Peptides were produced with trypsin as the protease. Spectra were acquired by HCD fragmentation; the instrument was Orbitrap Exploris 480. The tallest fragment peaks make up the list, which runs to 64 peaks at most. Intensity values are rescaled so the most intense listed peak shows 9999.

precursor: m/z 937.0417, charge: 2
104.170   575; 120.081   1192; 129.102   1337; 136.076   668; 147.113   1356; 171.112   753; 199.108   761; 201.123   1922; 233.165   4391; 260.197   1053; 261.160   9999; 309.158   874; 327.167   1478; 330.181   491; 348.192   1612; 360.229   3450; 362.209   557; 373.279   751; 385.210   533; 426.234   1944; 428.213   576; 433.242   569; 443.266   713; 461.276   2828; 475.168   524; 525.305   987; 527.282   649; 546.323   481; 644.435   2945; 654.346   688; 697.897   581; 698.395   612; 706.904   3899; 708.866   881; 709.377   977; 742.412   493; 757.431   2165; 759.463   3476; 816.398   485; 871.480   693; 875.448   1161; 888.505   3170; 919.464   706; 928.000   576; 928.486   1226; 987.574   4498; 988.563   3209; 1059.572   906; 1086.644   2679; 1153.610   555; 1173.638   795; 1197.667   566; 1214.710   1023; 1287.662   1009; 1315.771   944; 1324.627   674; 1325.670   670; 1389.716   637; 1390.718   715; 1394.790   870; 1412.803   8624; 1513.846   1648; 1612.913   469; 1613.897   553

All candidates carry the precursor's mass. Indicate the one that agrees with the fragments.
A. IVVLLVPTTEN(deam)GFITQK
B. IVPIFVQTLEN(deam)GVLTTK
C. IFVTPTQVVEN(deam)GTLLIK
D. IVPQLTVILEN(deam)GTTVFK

(C)
Count the b and y ions that match: 1 for A, 1 for B, 17 for C and 1 for D.

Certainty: 99%
Ions assigned: imm(F) at 120.081 | y1-H2O at 129.102 | y1 at 147.113 | int TP-CO at 171.112 | int TP at 199.108 | int VT at 201.123 | a2 at 233.165 | y2 at 260.197 | b2 at 261.160 | int PTQ-H2O at 309.158 | int PTQ at 327.167 | int FVT-H2O at 330.181 | int FVT at 348.192 | b3 at 360.229 | y3 at 373.279 | int PTQV at 426.234 | int TPTQ at 428.213 | b4-H2O at 443.266 | b4 at 461.276 | int PTQVV at 525.305 | y6 at 644.435 | int PTQVVE at 654.346 | y13-H2O++ at 697.897 | y13-NH3++ at 698.395 | y13++ at 706.904 | y14++ at 757.431 | y7 at 759.463 | y8-NH3 at 871.480 | y8 at 888.505 | y9 at 987.574 | y10 at 1086.644 | y11-NH3 at 1197.667 | y11 at 1214.710 | y13-H2O at 1394.790 | y13 at 1412.803 | y14 at 1513.846 | y15 at 1612.913